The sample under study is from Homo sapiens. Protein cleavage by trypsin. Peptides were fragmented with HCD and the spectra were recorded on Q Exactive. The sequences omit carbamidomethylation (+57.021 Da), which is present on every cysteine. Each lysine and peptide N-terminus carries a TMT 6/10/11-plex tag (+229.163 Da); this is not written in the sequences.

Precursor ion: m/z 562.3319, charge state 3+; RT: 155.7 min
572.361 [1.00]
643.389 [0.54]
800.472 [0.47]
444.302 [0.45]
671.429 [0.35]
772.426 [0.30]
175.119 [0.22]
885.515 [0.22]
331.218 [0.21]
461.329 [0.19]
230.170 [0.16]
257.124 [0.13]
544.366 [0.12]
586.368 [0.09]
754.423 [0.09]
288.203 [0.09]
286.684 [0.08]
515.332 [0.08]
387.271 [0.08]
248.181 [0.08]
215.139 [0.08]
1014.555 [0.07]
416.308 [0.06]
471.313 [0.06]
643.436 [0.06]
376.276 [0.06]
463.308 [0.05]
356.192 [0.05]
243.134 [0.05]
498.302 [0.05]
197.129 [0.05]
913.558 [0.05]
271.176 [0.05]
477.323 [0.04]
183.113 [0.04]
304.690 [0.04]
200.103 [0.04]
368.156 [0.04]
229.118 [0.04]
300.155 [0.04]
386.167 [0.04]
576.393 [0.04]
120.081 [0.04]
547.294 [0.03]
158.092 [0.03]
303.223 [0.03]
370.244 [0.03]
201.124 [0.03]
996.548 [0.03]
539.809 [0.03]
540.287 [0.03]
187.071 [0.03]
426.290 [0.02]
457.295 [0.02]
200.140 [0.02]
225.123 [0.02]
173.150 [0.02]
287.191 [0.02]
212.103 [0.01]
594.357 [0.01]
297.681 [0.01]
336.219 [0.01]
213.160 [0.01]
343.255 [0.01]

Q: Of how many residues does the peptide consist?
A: The peptide has 13 residues.

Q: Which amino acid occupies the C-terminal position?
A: Arginine, symbol R.

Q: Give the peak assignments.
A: 175.119 y1; 288.203 y2; 387.271 y3; 515.332 y4; 586.368 y5; 643.389 y6; 772.426 y7; 885.515 y8; 1014.555 y9; 331.218 b1; 444.302 b2; 572.361 b3; 671.429 b4; 800.472 b5; 913.558 b6; 158.092 y1-NH3; 271.176 y2-NH3; 370.244 y3-NH3; 498.302 y4-NH3; 754.423 y7-H2O; 996.548 y9-H2O; 426.290 b2-H2O; 303.223 a1; 416.308 a2; 544.366 a3; 643.436 a4; 187.071 internal EG; 200.103 internal AQ; 201.124 internal VE-CO; 213.160 internal VL; 215.139 internal EL-CO; 225.123 internal EL-H2O; 229.118 internal VE; 243.134 internal EL; 257.124 internal GAQ; 300.155 internal LEG; 356.192 internal GAQV; 386.167 internal EGAQ; 230.170 intact tag

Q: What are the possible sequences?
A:
* TLQVELEGAQVLR [almost certain]

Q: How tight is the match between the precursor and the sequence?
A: m/z (calc) = 562.3314; error = +1.0 ppm.

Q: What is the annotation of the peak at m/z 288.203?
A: m/z 288.203: y2, the last 2 residues (LR), charge 1+.

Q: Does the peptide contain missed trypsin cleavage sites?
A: No, none.